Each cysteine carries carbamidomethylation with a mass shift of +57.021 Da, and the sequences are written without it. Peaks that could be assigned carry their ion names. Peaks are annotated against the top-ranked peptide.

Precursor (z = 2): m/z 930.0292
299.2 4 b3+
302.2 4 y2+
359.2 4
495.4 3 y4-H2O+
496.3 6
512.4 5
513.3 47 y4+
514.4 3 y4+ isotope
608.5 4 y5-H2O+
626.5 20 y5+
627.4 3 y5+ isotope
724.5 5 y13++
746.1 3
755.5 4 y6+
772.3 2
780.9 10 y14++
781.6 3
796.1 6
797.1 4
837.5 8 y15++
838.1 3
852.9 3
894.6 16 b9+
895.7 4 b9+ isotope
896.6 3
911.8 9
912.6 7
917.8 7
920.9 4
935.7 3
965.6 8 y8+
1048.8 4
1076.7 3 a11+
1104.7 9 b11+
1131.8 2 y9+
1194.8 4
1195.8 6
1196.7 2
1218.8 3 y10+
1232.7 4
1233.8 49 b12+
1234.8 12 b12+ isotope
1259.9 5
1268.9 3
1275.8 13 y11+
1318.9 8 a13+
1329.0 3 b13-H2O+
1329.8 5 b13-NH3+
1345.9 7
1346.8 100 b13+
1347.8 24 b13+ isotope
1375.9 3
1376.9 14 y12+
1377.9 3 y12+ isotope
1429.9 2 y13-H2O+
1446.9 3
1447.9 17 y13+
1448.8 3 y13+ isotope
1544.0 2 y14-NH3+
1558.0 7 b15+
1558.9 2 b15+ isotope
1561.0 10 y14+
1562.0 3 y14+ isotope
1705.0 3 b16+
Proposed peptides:
  NAIIATGSR[+10.0083]PIEIPNFK[+8.0142] 0.99
Modifications: a heavy SILAC label on R9 and a heavy SILAC label on K17; Share of listed intensity explained: 80%; Backbone bonds with an ion: 13 of 16; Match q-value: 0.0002

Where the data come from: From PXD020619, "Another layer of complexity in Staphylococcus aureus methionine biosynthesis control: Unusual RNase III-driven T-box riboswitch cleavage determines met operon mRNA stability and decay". The sample comes from Staphylococcus aureus subsp. aureus str. Newman. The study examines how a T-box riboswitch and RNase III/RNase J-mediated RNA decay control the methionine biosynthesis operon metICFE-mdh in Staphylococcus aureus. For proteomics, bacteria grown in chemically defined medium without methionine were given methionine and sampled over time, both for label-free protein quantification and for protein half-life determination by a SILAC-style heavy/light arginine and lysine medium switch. Sample conditions: strain: Newman; material: cells; medium: chemically defined medium without methionine; treatment: methionine addition after methionine deprivation; dose: 10 mM methionine. Digestion enzyme: trypsin. Expect fragment mass errors of up to 0.5 m/z.